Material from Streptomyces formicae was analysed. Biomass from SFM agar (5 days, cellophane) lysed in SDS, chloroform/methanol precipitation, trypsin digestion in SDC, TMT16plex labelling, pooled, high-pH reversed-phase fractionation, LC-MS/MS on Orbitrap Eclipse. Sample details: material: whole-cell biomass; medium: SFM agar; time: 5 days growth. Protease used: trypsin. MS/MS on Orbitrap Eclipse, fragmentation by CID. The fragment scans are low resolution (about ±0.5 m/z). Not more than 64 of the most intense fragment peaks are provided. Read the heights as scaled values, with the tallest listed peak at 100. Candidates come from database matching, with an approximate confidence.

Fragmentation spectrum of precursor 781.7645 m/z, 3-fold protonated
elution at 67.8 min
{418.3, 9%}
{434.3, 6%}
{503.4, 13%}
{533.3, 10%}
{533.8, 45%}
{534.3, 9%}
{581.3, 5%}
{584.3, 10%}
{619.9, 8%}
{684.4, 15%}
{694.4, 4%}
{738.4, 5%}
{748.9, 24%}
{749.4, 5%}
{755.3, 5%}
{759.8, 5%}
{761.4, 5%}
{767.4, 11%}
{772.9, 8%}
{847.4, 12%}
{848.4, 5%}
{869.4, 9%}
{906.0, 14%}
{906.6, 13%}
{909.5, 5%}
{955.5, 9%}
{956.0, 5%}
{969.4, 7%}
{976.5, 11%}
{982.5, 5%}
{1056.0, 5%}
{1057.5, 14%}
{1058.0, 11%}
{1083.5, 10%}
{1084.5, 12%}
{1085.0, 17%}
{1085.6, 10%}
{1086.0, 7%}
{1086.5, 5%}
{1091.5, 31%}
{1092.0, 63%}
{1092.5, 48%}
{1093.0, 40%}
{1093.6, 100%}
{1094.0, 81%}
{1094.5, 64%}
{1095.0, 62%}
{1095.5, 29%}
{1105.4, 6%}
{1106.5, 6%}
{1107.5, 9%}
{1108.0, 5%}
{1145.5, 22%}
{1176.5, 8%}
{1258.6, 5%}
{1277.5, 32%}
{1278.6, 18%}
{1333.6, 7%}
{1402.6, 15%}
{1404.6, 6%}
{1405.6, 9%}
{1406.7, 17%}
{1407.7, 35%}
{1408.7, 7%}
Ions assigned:
434.3	y4
533.3	y5
533.8	b4++
584.3	b5++
619.9	b6++
684.4	b7++
748.9	b8++
847.4	y7
848.4	y7 M+1
906.0	b10++
955.5	b11++
969.4	y14++
976.5	y8
1085.0	b14++
1105.4	y9
1176.5	y10
1277.5	y11
1278.6	y11 M+1
Peptide matches: {"[+304.2071]-TIK[+304.2071]DTAEEWQVTASR": "99%"}
PTMs: a TMTpro tag on the N-terminus and a TMTpro tag on K3
Formula: C90[13C]14H169N23[15N]4O33
Error: -0.4 ppm
Matched intensity: 23%
Backbone bonds with an ion: 9 of 14
Source protein: ADP-ribose pyrophosphatase (KY5_1675c, A0A291Q5C9)
Residues: 2-16
Organism: Streptomyces formicae